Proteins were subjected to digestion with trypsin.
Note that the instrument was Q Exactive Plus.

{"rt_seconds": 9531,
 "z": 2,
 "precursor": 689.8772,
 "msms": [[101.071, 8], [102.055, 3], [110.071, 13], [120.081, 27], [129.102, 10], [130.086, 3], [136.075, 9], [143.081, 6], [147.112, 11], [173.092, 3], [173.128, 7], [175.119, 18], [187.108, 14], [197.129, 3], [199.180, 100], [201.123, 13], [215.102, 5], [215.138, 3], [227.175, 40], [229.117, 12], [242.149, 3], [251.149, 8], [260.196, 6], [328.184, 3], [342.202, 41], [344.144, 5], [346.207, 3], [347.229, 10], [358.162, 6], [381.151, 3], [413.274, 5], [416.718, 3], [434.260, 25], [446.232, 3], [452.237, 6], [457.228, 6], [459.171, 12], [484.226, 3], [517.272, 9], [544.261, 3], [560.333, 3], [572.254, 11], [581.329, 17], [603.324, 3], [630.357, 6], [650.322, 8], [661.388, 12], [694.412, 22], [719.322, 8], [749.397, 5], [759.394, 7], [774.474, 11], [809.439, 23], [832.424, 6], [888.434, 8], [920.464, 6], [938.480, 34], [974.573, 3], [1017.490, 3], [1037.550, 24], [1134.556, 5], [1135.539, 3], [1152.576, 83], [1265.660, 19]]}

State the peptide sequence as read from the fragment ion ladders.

The neutral mass of the precursor (m/z 689.8772, 2+) is 1377.740 Da.

y series, C-terminal residue first, counted from water plus a proton (19.018):
y1 147.112: +128.094 = K
y2 260.196: +113.084 = L/I
y3 347.229: +87.033 = S
y4 434.260: +87.031 = S
y5 581.329: +147.069 = F
y6 694.412: +113.083 = L/I
y7 809.439: +115.027 = D
y8 938.480: +129.041 = E
y9 1037.550: +99.070 = V
y10 1152.576: +115.026 = D
y11 1265.660: +113.084 = L/I
Whole peptide (MH+) minus the last y ion: 113.09 = L/I

b-ion series, N-terminus onward, starting at 1.007 (a proton):
b2 227.175: +226.168 = tentatively L/I + L/I
b3 342.202: +115.027 = D

The sequence assigned to this spectrum is ILDVEDLFSSLK, and its computed mass is 1377.739 Da. Caveat: nothing in these steps tells L from I.

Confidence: 99%
Assignments: [(199.180, "a2"), (1152.576, "y10"), (342.202, "b3"), (227.175, "b2"), (938.480, "y8"), (120.081, "imm(F)"), (434.260, "y4"), (1037.550, "y9"), (809.439, "y7"), (694.412, "y6"), (1265.660, "y11"), (581.329, "y5"), (187.108, "int(DV-CO)"), (201.123, "int(SL)"), (229.117, "int(LD)"), (459.171, "int(DVED)"), (147.112, "y1"), (347.229, "y3"), (129.102, "y1-H2O"), (173.128, "int(SL-CO)"), (358.162, "int(EDL)"), (457.228, "int(LDVE)"), (260.196, "y2"), (920.464, "y8-H2O"), (215.102, "int(DV)"), (1134.556, "y10-H2O"), (344.144, "int(DVE)"), (328.184, "int(LDV)"), (130.086, "y1-NH3"), (1135.539, "y10-NH3"), (102.055, "imm(E)")]